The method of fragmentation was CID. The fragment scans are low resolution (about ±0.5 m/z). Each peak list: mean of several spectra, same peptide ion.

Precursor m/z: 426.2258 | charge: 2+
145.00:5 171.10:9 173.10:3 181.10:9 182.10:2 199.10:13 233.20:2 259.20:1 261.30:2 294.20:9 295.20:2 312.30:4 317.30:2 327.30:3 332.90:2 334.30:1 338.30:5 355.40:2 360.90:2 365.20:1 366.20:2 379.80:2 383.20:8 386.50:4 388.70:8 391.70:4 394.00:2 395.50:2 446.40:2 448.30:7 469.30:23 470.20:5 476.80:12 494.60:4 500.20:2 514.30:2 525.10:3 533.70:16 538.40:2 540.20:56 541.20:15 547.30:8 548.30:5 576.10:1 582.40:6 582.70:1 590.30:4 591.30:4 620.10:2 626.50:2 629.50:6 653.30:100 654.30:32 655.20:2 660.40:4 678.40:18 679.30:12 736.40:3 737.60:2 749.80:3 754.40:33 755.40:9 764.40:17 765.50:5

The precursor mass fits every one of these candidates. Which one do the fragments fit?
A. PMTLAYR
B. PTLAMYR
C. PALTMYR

B.

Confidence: 99%
Ions assigned:
m/z 171.10: a2
m/z 181.10: b2-H2O
m/z 199.10: b2
m/z 294.20: b3-H2O
m/z 312.30: b3
m/z 327.30: y5++
m/z 338.30: y2
m/z 383.20: b4
m/z 469.30: y3
m/z 470.20: y3 M+1
m/z 514.30: b5
m/z 540.20: y4
m/z 541.20: y4 M+1
m/z 653.30: y5
m/z 654.30: y5 M+1
m/z 736.40: y6-H2O
m/z 737.60: y6-H2O M+1
m/z 754.40: y6
m/z 755.40: y6 M+1